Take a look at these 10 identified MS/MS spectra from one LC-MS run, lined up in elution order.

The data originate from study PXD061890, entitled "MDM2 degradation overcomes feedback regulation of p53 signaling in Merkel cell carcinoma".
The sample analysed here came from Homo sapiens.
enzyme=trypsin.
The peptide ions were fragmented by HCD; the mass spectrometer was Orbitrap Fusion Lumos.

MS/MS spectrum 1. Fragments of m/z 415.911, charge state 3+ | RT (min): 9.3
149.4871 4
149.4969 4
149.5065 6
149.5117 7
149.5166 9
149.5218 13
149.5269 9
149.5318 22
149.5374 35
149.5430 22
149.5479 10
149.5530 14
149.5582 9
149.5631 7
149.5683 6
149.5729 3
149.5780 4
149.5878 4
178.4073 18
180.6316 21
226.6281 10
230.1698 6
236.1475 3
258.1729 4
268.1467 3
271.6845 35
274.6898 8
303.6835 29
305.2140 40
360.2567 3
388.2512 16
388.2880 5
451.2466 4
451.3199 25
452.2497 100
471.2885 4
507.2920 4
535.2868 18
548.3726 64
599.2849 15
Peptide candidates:
* [+42.0106]-MPAVASVPK[+304.2071], 90%
Marked peaks:
  548.3726 y2
  305.2140 cleaved tag
  451.3199 y1
  599.2849 b6
  274.6898 y2(2+)

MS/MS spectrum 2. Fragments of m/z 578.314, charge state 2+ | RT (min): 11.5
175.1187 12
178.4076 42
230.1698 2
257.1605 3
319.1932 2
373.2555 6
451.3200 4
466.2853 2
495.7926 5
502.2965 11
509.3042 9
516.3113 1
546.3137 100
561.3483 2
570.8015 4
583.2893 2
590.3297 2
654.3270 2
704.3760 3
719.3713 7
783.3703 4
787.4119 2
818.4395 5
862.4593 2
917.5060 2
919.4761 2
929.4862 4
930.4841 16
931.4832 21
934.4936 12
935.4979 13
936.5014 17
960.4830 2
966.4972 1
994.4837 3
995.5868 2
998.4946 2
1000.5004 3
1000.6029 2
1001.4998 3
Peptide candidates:
* [+304.2071]-M[+15.9949]MAEVVR, 90%
Marked peaks:
  546.3137 precursor-CH4SO(2+)
  175.1187 y1
  502.2965 y4
  719.3713 b4-CH4SO
  373.2555 y3
  818.4395 b5-CH4SO
  783.3703 b4
  257.1605 y2-NH3
  704.3760 y6
  917.5060 b6-CH4SO
  654.3270 b3
  590.3297 b3-CH4SO
  583.2893 b2

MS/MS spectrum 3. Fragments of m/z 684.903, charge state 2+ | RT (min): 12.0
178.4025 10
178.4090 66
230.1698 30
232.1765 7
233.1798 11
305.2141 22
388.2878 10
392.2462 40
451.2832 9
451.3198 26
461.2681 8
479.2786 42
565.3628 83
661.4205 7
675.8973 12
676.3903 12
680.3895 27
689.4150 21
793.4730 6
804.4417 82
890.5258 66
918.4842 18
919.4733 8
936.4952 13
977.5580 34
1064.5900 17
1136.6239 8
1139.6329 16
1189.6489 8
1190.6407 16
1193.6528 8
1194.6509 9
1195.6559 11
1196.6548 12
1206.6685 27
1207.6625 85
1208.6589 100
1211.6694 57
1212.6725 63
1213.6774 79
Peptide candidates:
* [+304.2071]-SSPLDNK[+304.2071], 99%
Marked peaks:
  565.3628 y2
  804.4417 b5
  890.5258 y5
  479.2786 b2
  392.2462 b1
  977.5580 y6
  680.3895 y3
  451.3198 y1
  305.2141 cleaved tag
  689.4150 b4
  918.4842 b6
  676.3903 precursor-NH3(2+)
  675.8973 precursor-H2O(2+)
  451.2832 a2
  461.2681 b2-H2O
  661.4205 a4
  793.4730 y4

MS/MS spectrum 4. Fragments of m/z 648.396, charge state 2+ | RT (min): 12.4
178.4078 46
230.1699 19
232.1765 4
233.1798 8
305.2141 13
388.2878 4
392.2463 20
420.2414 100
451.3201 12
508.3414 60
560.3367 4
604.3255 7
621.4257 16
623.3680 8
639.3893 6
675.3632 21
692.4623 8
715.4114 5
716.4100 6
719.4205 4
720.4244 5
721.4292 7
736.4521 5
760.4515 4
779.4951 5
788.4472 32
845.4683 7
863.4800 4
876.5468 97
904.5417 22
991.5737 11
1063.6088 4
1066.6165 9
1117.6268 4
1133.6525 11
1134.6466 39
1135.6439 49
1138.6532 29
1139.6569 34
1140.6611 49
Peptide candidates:
* [+304.2071]-DPSAIGK[+304.2071], 99%
Marked peaks:
  420.2414 b1
  876.5468 y6
  508.3414 y2
  788.4472 b5
  675.3632 b4
  392.2463 a1
  621.4257 y3
  305.2141 cleaved tag
  451.3201 y1
  692.4623 y4
  604.3255 b3
  845.4683 b6
  639.3893 precursor-H2O(2+)
  779.4951 y5
  760.4515 a5

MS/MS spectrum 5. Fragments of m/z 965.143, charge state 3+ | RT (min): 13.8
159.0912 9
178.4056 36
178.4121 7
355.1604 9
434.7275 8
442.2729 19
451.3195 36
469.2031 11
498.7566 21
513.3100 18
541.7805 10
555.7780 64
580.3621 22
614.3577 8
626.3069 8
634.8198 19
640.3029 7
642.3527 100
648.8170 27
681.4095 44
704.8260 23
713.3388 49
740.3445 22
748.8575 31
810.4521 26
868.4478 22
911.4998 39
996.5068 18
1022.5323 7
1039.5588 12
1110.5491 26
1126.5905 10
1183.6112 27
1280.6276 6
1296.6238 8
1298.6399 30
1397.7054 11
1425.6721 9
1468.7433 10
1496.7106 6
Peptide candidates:
* [+304.2071]-HAEPEQNWEAVDGSQTETEK[+304.2071], 99%
Marked peaks:
  642.3527 b3
  555.7780 b7(2+)
  713.3388 b9(2+)
  681.4095 y3
  911.4998 y5
  451.3195 y1
  748.8575 b10(2+)
  1298.6399 y9
  648.8170 b8(2+)
  1183.6112 y8
  1110.5491 b7
  810.4521 y4
  704.8260 b9-NH3(2+)
  580.3621 y2
  868.4478 b5
  740.3445 b10-NH3(2+)
  498.7566 b6(2+)
  442.2729 b1
  513.3100 b2
  996.5068 b6
  1039.5588 y6
  469.2031 int(PEQN)
  1397.7054 y10
  1468.7433 y11
  1126.5905 y7
  159.0912 W immonium
  1425.6721 b9
  355.1604 int(PEQ)
  434.7275 b5(2+)
  1296.6238 b8
  614.3577 a3
  640.3029 b8-NH3(2+)
  1022.5323 y6-NH3
  1280.6276 y9-H2O
  1496.7106 b10

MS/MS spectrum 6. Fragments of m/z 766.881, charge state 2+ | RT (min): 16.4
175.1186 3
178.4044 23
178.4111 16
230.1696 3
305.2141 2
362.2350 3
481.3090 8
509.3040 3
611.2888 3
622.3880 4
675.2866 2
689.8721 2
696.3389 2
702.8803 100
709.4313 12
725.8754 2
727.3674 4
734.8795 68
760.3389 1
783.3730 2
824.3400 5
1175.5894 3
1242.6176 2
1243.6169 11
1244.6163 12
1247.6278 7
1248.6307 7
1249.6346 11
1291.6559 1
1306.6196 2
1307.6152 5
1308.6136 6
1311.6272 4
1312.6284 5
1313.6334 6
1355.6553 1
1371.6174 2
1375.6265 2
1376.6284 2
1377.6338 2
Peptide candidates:
* [+304.2071]-GFLSGPM[+15.9949]GSGM[+15.9949]R, 90%
Marked peaks:
  734.8795 precursor-CH4SO(2+)
  481.3090 a2
  824.3400 y8
  622.3880 b3
  362.2350 b1
  175.1186 y1
  509.3040 b2
  305.2141 cleaved tag
  760.3389 y8-CH4SO

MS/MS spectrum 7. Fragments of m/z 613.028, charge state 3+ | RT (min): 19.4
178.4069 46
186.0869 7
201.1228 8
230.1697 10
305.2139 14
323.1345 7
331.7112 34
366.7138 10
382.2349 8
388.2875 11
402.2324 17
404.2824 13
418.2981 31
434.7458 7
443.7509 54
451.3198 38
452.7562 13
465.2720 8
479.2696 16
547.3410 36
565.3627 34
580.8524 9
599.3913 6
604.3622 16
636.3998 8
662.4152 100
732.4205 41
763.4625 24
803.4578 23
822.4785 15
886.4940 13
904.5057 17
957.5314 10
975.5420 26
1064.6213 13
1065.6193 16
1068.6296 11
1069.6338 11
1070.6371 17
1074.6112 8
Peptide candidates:
* [+304.2071]-LEGQATAVTPNK[+304.2071], 99%
Marked peaks:
  662.4152 y3
  732.4205 b4
  451.3198 y1
  547.3410 b2
  331.7112 y3(2+)
  565.3627 y2
  418.2981 b1
  975.5420 b7
  763.4625 y4
  803.4578 b5
  904.5057 b6
  604.3622 b3
  305.2139 cleaved tag
  886.4940 b6-H2O
  957.5314 b7-H2O
  382.2349 y4(2+)
  1074.6112 b8
  201.1228 int(VT)
  186.0869 int(GQ)

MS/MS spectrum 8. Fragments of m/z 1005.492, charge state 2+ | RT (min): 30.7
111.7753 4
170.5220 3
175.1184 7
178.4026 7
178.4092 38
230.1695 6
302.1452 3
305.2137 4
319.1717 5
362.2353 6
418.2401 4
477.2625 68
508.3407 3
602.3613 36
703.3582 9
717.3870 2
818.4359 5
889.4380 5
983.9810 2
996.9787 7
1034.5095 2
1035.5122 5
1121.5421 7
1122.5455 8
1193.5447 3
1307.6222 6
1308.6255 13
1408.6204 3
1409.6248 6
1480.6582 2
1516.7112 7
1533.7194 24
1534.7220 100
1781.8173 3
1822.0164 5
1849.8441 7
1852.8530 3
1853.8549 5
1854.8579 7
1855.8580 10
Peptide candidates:
* [+304.2071]-GDPEWSSETDALVGSR, 99%
Marked peaks:
  477.2625 b2
  602.3613 y6
  1533.7194 y14
  703.3582 b4
  1122.5455 y11 iso1
  1121.5421 y11
  175.1184 y1
  996.9787 precursor-NH3(2+)
  1307.6222 y12
  362.2353 b1
  818.4359 y8
  319.1717 y3
  889.4380 b5
  418.2401 y4
  305.2137 cleaved tag
  302.1452 y3-NH3
  1408.6204 b10
  1034.5095 y10
  717.3870 y7

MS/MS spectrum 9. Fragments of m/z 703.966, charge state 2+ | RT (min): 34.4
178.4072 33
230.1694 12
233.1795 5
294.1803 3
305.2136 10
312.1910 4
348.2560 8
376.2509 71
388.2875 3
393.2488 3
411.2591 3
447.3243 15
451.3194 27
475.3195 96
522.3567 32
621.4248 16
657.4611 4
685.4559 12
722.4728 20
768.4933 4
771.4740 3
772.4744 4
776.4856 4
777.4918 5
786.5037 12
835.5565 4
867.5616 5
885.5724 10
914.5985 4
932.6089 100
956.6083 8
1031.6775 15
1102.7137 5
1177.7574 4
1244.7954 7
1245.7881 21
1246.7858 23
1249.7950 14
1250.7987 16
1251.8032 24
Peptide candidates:
* [+304.2071]-AVPLTVAK[+304.2071], 99%
Marked peaks:
  932.6089 y6
  475.3195 b2
  376.2509 b1
  522.3567 y2
  451.3194 y1
  722.4728 y4
  621.4248 y3
  447.3243 a2
  1031.6775 y7
  786.5037 b5
  685.4559 b4
  305.2136 cleaved tag
  885.5724 b6
  348.2560 a1
  956.6083 b7
  867.5616 b6-H2O
  835.5565 y5
  914.5985 y6-H2O
  768.4933 b5-H2O
  312.1910 int(PLT)
  657.4611 a4
  411.2591 int(VPLT)
  294.1803 int(PLT-H2O)

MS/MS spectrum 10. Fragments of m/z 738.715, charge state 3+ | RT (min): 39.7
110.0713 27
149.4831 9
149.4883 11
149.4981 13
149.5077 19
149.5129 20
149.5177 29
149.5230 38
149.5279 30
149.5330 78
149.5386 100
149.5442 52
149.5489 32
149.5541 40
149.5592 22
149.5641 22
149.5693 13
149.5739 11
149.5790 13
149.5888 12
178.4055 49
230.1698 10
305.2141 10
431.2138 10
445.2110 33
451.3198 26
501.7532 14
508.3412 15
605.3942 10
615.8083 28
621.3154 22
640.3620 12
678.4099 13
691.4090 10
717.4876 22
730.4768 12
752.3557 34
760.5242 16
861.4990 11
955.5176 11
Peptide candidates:
* [+304.2071]-NSDMHLLDLESM[+15.9949]GK[+304.2071], 95%
Marked peaks:
  752.3557 b4
  445.2110 b5(2+)
  615.8083 b8(2+)
  110.0713 H immonium
  451.3198 y1
  621.3154 b3
  508.3412 y2
  501.7532 b6(2+)
  678.4099 y4-CH4SO
  305.2141 cleaved tag